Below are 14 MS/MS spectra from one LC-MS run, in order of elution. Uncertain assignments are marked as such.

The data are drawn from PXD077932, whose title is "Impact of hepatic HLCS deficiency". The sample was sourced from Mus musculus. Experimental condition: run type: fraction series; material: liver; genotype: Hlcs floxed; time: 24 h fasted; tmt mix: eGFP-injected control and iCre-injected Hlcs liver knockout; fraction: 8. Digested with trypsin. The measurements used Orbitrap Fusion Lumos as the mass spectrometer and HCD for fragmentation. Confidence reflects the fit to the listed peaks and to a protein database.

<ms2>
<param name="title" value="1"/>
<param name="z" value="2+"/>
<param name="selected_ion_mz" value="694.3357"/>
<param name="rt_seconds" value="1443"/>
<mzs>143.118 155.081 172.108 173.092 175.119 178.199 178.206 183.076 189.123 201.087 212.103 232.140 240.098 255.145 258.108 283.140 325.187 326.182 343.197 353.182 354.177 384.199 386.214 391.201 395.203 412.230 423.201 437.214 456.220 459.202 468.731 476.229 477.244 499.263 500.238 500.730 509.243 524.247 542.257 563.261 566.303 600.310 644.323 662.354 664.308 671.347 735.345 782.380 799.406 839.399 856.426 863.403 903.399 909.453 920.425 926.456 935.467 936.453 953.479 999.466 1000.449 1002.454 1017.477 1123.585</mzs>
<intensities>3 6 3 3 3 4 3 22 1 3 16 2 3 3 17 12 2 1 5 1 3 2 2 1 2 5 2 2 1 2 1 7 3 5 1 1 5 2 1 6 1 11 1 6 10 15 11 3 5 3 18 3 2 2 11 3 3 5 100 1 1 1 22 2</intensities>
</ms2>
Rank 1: EAGLPGQATSPM[+15.9949]GR
Confidence: strong
Alternative assignments: none close
Annotated peaks: 953.479: y10-64; 183.076: b2-18; 1017.477: y10; 856.426: y9-64; 258.108: b3; 671.347: y7-64; 283.140: PGQ internal; 735.345: y7; 600.310: y6-64; 920.425: y9; 664.308: y6; 476.229: y4; 563.261: y5; 799.406: y8-64; 412.230: y4-64; 509.243: y10^2; 499.263: y5-64; 173.092: a2; 354.177: PGQA internal; 863.403: y8; 240.098: b3-18; 477.244: y10-64^2; 175.119: y1; 201.087: b2; 325.187: GLPG internal; 1123.585: y12-64; 423.201: y8-18^2; 903.399: y9-17; 232.140: y2; 459.202: y4-17; 500.238: y10-18^2; 542.257: PGQATS internal; 500.730: y10-17^2; 1000.449: y10-17; 999.466: y10-18; 353.182: b4-18

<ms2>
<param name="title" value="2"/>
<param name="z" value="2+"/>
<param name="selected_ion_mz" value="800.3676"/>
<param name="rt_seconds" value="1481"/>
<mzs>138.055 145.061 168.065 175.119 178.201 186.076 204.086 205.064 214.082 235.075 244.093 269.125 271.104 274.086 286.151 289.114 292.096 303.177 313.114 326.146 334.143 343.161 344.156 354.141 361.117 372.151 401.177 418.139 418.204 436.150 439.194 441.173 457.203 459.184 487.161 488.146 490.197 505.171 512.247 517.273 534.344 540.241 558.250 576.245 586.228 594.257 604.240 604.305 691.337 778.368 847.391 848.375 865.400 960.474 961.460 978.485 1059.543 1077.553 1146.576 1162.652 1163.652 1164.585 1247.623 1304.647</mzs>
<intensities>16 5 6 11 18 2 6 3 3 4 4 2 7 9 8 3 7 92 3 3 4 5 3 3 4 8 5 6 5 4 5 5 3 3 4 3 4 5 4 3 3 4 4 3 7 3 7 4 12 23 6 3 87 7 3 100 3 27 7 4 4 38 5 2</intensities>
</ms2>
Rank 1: SGSGM[+15.9949]SVISSSSVDQR
Confidence: very strong
Alternative assignments: none close
Annotated peaks: 978.485: y9; 303.177: y2; 865.400: y8; 1164.585: y11; 1077.553: y10; 778.368: y7; 691.337: y6; 175.119: y1; 274.086: SGM[+15.9949]-18 internal; 286.151: y2-17; 372.151: b5-64; 604.240: b7-18; 292.096: SGM[+15.9949] internal; 1146.576: y11-18; 960.474: y9-18; 271.104: b4-18; 418.139: b5-18; 847.391: y8-18; 401.177: y3-17; 505.171: b6-18; 343.161: VDQ internal; 418.204: y3; 145.061: b2; 1247.623: y12-64; 235.075: M[+15.9949]S internal; 436.150: b5; 558.250: b7-64; 334.143: M[+15.9949]SV internal; 604.305: y5; 244.093: DQ internal; 289.114: b4; 459.184: b6-64; 961.460: y9-17; 848.375: y8-17; 1059.543: y10-18; 205.064: GM[+15.9949] internal; 214.082: b3-18; 517.273: y4; 1304.647: y13-64

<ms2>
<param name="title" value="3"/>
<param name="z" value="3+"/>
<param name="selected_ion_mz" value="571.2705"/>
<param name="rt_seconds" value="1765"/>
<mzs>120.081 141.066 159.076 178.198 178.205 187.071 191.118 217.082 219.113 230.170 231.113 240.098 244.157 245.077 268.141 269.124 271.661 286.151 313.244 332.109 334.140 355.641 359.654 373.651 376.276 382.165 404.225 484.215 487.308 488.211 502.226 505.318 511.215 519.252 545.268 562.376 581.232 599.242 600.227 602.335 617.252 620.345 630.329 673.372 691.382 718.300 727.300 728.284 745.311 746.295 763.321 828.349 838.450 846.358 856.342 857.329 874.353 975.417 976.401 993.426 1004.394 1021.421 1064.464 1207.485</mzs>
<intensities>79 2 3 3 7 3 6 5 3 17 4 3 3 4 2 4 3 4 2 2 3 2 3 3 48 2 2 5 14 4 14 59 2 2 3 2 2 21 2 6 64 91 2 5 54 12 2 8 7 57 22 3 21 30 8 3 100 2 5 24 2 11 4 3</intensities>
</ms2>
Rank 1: ERTDDEQFADEK[+229.1629]
Confidence: very strong
Alternative assignments: none close
Annotated peaks: 874.353: b7; 620.345: y3; 120.081: immonium F; 617.252: b5; 505.318: y2; 746.295: b6; 691.382: y4; 376.276: y1; 846.358: a7; 993.426: a8; 599.242: b5-18; 838.450: y5; 230.170: whole tag; 487.308: y2-18; 502.226: b4; 718.300: a6; 1021.421: b8; 856.342: b7-18; 728.284: b6-18; 602.335: y3-18; 191.118: FA-28 internal; 673.372: y4-18; 484.215: b4-18; 217.082: TD internal; 269.124: b2-17; 245.077: DE internal; 286.151: b2; 488.211: RTDD internal; 219.113: FA internal; 187.071: AD internal; 857.329: b7-17; 373.651: b6^2; 244.157: y2-18^2; 1207.485: b10; 334.140: FAD internal; 159.076: AD-28 internal; 511.215: b8^2; 1004.394: b8-17; 600.227: b5-17; 332.109: TDD internal; 268.141: b2-18

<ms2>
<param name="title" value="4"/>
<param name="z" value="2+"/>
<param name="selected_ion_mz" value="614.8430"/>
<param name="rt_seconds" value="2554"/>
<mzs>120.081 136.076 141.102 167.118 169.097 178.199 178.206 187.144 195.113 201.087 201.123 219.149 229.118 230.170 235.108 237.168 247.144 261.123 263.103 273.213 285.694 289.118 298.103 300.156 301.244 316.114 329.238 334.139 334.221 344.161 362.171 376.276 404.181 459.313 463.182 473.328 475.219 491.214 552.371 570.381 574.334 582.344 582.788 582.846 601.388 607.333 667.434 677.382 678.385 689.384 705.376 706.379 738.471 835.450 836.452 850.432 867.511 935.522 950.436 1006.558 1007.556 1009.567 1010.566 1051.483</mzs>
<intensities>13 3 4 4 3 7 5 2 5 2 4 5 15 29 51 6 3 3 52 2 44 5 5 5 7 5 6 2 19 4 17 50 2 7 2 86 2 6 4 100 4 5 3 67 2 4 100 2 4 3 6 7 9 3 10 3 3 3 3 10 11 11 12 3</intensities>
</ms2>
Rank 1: DFVEAPPPK[+229.1629]
Confidence: very strong
Alternative assignments: none close
Annotated peaks: 667.434: y4; 570.381: y3; 473.328: y2; 263.103: b2; 235.108: a2; 376.276: y1; 230.170: whole tag; 334.221: y4^2; 362.171: b3; 229.118: VE internal; 120.081: immonium F; 738.471: y5; 491.214: b4; 195.113: PP internal; 219.149: FV-28 internal; 300.156: VEA internal; 201.123: VE-28 internal; 167.118: PP-28 internal; 344.161: b3-18; 552.371: y3-18; 141.102: AP-28 internal; 247.144: FV internal; 169.097: AP internal; 867.511: y6; 201.087: EA internal

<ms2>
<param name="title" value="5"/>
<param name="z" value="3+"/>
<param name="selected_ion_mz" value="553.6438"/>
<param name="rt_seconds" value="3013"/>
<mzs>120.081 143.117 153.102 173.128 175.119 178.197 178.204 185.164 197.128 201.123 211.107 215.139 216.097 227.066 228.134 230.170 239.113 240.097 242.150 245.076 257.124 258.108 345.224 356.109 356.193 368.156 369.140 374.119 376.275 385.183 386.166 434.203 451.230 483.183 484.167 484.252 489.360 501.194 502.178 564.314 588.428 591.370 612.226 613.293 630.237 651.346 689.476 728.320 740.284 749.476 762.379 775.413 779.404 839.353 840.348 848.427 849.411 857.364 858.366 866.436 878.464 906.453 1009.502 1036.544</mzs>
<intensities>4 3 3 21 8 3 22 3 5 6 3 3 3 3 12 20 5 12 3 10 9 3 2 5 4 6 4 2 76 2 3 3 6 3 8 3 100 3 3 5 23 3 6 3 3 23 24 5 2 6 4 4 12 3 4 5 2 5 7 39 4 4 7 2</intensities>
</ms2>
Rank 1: VQQQEDEITVLK[+229.1629]
Confidence: very strong
Alternative assignments: none close
Annotated peaks: 489.360: y2; 376.275: y1; 689.476: y4; 588.428: y3; 173.128: TV-28 internal; 230.170: whole tag; 228.134: b2; 240.097: QE-18 internal; 245.076: ED internal; 257.124: QQ internal; 368.156: QQE-18 internal; 201.123: TV internal; 728.320: b6; 356.109: EDE-18 internal; 857.364: b7; 197.128: IT-18 internal; 356.193: b3; 501.194: QQED internal; 484.252: b4; 502.178: QEDE internal; 211.107: b2-17; 386.166: QQE internal; 258.108: QE internal; 215.139: IT internal; 839.353: b7-18; 227.066: ED-18 internal; 613.293: b5; 385.183: QQQ internal; 374.119: EDE internal

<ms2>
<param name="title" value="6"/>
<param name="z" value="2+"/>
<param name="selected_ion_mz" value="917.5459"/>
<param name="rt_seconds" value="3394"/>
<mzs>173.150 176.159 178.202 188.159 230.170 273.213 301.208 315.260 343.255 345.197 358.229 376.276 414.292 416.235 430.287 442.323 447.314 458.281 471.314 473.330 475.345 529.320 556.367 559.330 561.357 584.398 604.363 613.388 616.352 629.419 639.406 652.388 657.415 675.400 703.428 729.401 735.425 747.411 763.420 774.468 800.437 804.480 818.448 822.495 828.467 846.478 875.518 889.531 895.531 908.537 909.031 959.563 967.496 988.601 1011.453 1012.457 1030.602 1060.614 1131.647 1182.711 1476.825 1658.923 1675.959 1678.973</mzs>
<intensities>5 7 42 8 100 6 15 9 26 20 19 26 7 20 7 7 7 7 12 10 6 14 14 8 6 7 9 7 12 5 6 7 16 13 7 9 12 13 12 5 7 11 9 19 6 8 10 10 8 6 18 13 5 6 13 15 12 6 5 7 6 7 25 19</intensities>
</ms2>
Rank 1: [+229.1629]-DITTSVLTVNNK[+229.1629]A
Confidence: strong
Alternative assignments: none close
Annotated peaks: 230.170: whole tag; 345.197: b1; 909.031: precursor-17^2; 675.400: y4; 959.563: b7; 747.411: b5; 875.518: y6; 729.401: b5-18; 559.330: b3; 846.478: b6; 447.314: y2; 458.281: b2; 430.287: a2; 988.601: y7; 828.467: b6-18; 561.357: y3; 1060.614: b8; 908.537: precursor-18^2; 774.468: y5

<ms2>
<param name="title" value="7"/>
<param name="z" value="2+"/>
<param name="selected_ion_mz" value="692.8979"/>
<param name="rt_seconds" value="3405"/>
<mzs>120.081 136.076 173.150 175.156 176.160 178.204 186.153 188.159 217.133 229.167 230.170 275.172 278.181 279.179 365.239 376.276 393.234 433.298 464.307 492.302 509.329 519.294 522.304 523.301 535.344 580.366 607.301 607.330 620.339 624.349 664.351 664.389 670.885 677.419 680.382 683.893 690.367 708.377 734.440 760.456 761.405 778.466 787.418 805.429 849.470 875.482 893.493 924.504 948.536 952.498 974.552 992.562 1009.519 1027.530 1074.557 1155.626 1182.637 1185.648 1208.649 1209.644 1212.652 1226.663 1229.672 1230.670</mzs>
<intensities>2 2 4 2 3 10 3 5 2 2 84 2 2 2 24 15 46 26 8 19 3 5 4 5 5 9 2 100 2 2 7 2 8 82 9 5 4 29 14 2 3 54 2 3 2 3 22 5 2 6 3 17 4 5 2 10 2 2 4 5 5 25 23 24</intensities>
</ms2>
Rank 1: [+229.1629]-YVDTPFGK[+229.1629]
Confidence: very strong
Alternative assignments: none close
Annotated peaks: 607.330: b3; 230.170: whole tag; 677.419: y4; 778.466: y5; 393.234: b1; 708.377: b4; 433.298: y2; 365.239: a1; 893.493: y6; 492.302: b2; 992.562: y7; 376.276: y1; 580.366: y3; 680.382: a4; 464.307: a2; 952.498: b6; 683.893: precursor-18^2; 924.504: a6; 1009.519: b7; 690.367: b4-18; 805.429: b5; 974.552: y7-18; 875.482: y6-18; 760.456: y5-18; 136.076: immonium Y; 787.418: b5-18; 120.081: immonium F

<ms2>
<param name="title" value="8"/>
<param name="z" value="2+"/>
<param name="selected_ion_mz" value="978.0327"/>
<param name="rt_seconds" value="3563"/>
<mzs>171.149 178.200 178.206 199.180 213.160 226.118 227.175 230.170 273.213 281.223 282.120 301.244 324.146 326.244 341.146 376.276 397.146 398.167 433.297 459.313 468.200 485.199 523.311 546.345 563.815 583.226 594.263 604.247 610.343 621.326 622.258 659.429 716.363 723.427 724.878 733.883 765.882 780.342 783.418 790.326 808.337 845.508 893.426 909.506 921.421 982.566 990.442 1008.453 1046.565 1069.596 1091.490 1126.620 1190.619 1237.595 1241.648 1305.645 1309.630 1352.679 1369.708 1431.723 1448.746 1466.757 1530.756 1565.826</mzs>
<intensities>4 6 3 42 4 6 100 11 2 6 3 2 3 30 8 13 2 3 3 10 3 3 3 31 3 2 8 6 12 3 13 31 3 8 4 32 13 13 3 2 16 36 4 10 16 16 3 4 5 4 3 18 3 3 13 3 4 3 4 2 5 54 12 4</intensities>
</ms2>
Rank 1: LLVVPQDGSHWLSM[+15.9949]K[+229.1629]
Confidence: very strong
Alternative assignments: none close
Annotated peaks: 227.175: b2; 1466.757: y11-64; 199.180: a2; 845.508: y5-64; 733.883: y11-64^2; 659.429: y4-64; 546.345: y3-64; 326.244: b3; 1126.620: y8-64; 982.566: y6-64; 622.258: PQDGSH internal; 376.276: y1; 765.882: y11^2; 1241.648: y9-64; 1530.756: y11; 610.343: y3; 230.170: whole tag; 459.313: y2-64; 909.506: b9; 723.427: y4; 341.146: PQD internal; 1046.565: b10; 1369.708: y10-64; 1565.826: y12-64; 1069.596: y7-64; 468.200: GSHW internal; 282.120: GSH internal; 1190.619: y8; 398.167: PQDG internal; 1305.645: y9; 485.199: PQDGS internal; 523.311: y2; 397.146: DGSH internal

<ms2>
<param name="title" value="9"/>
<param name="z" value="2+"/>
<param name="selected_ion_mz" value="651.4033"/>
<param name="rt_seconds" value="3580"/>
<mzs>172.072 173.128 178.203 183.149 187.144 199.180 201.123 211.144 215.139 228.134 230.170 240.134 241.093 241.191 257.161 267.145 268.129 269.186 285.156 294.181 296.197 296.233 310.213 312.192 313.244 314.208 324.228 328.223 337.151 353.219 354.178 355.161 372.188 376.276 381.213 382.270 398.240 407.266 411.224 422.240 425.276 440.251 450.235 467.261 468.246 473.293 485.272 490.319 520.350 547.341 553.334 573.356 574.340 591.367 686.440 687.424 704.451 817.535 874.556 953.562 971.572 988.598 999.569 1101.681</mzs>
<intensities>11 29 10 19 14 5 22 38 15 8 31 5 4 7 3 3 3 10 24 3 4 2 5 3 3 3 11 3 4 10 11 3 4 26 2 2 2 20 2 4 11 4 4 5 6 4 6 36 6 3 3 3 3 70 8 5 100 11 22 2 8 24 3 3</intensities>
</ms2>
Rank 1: SLINGILTNK[+229.1629]
Confidence: very strong
Alternative assignments: none close
Annotated peaks: 704.451: y4; 591.367: y3; 490.319: y2; 230.170: whole tag; 173.128: a2; 376.276: y1; 285.156: ING internal; 988.598: y7; 201.123: b2; 874.556: y6; 215.139: LT internal; 187.144: LT-28 internal; 817.535: y5; 172.072: NG internal; 971.572: y7-17; 686.440: y4-18; 228.134: IN internal; 485.272: b5; 468.246: b5-17; 467.261: b5-18; 310.213: ILT-18 internal; 687.424: y4-17; 296.197: b3-18; 473.293: y2-17; 314.208: b3; 328.223: ILT internal; 574.340: y3-17; 1101.681: y8; 573.356: y3-18; 411.224: b4-17; 398.240: LING internal

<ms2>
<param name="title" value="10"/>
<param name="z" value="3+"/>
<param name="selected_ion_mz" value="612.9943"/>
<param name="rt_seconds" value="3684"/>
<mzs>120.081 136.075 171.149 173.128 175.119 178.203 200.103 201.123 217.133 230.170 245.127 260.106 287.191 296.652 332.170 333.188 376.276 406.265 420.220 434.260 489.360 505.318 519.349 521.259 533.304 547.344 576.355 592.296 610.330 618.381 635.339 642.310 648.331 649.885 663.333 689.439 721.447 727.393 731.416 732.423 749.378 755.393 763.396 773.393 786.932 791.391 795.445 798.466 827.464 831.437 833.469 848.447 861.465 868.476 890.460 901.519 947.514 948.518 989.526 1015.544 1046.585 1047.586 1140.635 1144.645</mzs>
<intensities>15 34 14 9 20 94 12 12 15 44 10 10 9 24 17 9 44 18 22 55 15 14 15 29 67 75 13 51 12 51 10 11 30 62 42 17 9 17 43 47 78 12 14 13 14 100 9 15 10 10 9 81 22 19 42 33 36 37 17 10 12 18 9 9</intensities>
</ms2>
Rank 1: [+229.1629]-AM[+31.9898]GAAQVVVTDLSASR
Confidence: strong
Alternative assignments: none close
Annotated peaks: 791.391: b6; 848.447: y8; 749.378: y7; 533.304: y5; 592.296: b4; 230.170: whole tag; 890.460: b7; 663.333: b5; 948.518: y9 isotope; 947.514: y9; 648.331: y6; 521.259: b3; 420.220: y4; 175.119: y1; 989.526: b8; 763.396: a6; 1046.585: y10; 200.103: GAA internal; 245.127: y2-17; 635.339: a5; 333.188: y3

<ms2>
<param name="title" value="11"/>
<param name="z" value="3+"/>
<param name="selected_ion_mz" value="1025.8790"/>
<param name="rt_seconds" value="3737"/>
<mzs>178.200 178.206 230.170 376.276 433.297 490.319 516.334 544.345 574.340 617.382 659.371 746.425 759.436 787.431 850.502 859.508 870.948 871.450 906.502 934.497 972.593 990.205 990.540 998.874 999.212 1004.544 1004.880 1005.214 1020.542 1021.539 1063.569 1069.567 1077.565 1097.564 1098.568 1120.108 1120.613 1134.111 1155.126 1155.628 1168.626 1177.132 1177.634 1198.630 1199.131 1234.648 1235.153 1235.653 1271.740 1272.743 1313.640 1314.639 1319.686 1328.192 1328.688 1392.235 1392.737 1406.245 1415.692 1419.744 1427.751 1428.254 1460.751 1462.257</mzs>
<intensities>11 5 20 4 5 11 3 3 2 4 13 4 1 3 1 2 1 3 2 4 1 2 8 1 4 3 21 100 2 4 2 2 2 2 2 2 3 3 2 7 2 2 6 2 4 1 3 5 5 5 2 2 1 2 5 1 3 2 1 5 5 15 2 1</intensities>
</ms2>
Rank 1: K[+229.1629]WDQFYSETLGRPTTLIETM[+15.9949]GK[+229.1629]
Confidence: moderate
Alternative assignments: [+229.1629]-KWDQFYSETLGRPTTLIETM[+15.9949]GK[+229.1629] [very weak]
Same sequence; the site is what is uncertain.
Annotated peaks for the leading candidate: 230.170: whole tag; 659.371: b3; 1272.743: y10-64 isotope; 433.297: y2; 1271.740: y10-64; 376.276: y1; 617.382: y4-64; 934.497: b5; 746.425: y11^2; 787.431: b4; 1120.613: y8-17; 516.334: y3-64; 1004.544: precursor-64^3; 544.345: b2; 859.508: y6-64; 1098.568: b6 isotope; 906.502: a5; 1097.564: b6; 1069.567: a6; 1314.639: b8 isotope; 1313.640: b8; 759.436: a4; 870.948: b12^2; 972.593: y7-64

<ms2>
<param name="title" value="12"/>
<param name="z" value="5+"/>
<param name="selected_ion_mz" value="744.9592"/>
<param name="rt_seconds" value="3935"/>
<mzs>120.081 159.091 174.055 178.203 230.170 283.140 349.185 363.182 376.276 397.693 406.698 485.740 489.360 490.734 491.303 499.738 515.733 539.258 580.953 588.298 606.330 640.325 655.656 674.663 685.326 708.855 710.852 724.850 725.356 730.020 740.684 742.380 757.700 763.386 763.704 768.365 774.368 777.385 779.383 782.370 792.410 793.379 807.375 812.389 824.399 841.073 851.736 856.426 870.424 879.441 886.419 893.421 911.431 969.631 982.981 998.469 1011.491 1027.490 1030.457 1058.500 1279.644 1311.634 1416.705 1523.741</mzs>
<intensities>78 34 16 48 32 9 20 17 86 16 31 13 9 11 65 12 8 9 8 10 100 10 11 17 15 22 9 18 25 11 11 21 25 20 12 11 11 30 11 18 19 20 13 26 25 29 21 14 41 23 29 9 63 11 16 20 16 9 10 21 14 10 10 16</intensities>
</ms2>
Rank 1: [+229.1629]-DGWHSWPIAHHWPQGPSTVDAAFSW[+31.9898]DDK[+229.1629]
Confidence: strong
Alternative assignments: none close
Annotated peaks: 606.330: y3; 376.276: y1; 120.081: immonium F; 491.303: y2; 911.431: y5; 870.424: b12^2; 159.091: immonium W; 230.170: whole tag; 406.698: b5^2; 777.385: b11^2; 841.073: b20^3; 812.389: b5; 824.399: y4; 725.356: b4; 708.855: b10^2; 1058.500: y6; 742.380: PIAHHW internal; 998.469: b6; 674.663: b15^3; 363.182: b4^2; 982.981: b14^2; 397.693: b5-18^2; 1011.491: b15^2; 1279.644: b9; 807.375: y4-17; 499.738: b6^2; 490.734: b6-18^2; 655.656: b14^3; 640.325: b9^2; 1416.705: b10; 588.298: b3; 539.258: b7-18^2; 893.421: y5-18; 283.140: PQG internal

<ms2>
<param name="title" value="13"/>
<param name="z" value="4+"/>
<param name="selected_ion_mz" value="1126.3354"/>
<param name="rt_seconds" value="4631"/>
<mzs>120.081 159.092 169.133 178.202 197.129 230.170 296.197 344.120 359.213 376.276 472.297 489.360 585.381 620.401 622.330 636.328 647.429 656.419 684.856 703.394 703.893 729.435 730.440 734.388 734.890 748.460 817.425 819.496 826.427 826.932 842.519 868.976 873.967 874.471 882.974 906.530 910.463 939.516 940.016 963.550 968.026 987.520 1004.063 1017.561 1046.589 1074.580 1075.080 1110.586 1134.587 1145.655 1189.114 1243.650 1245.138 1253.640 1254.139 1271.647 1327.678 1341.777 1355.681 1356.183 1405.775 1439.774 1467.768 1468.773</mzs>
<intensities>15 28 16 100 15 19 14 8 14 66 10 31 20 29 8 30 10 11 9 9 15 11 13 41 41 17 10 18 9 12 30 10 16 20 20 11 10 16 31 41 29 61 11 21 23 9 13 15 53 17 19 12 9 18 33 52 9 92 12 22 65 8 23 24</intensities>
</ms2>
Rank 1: [+229.1629]-ELLASEDFHPVPSIIGVNNDEFGWSIPVVM[+15.9949]GSAQMIK[+229.1629] picked at isotope +1
Confidence: very strong
Alternative assignments: none close
Annotated peaks: 1341.777: y11-64; 376.276: y1; 1405.775: y11; 987.520: b7; 1134.587: b8; 1271.647: b9; 734.388: b11^2; 734.890: b11^2 isotope; 963.550: y7; 1254.139: b21^2 isotope; 489.360: y2; 940.016: b15^2 isotope; 636.328: b9^2; 620.401: y3; 968.026: b16^2; 159.092: immonium W; 1468.773: b11 isotope; 1046.589: y8-64; 1467.768: b11; 1356.183: b23^2 isotope; 1017.561: b17^2; 882.974: b14^2; 874.471: b14-18^2 isotope; 585.381: b3; 1189.114: b20^2; 230.170: whole tag; 819.496: y5; 1253.640: b21^2; 1145.655: y9-64; 748.460: y4; 939.516: b15^2; 169.133: PV-28 internal; 873.967: b14-18^2; 197.129: PV internal; 1110.586: y8; 703.893: y11^2 isotope; 120.081: immonium F; 359.213: b1; 296.197: PVV internal; 1075.080: b18^2 isotope; 826.932: b13^2 isotope; 1243.650: a9; 1355.681: b23^2; 656.419: b4; 906.530: y6; 817.425: b13-18^2; 472.297: b2; 703.394: y11^2; 684.856: b10^2; 826.427: b13^2; 1074.580: b18^2; 1439.774: a11; 344.120: NND internal

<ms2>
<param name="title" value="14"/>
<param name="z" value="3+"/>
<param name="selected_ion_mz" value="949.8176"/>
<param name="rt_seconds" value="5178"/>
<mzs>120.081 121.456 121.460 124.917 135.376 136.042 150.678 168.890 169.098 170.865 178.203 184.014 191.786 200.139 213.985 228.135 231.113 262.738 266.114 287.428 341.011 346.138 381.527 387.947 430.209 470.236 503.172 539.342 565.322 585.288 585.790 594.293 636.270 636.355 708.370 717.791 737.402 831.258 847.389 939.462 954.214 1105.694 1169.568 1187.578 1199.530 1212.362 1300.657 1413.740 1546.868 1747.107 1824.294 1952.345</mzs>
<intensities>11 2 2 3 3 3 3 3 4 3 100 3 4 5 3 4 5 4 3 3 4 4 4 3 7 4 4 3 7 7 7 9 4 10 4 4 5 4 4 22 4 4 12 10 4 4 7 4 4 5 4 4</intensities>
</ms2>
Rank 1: [+229.1629]-ATYATSDFTLLELNNAANPAFNLF
Confidence: strong
Alternative assignments: none close
Annotated peaks: 939.462: b7; 1169.568: b9-18; 120.081: immonium F; 1187.578: b9; 636.355: b4; 594.293: y5-17; 565.322: b3; 1300.657: b10; 430.209: NPAF internal; 737.402: b5; 1413.740: b11; 708.370: y6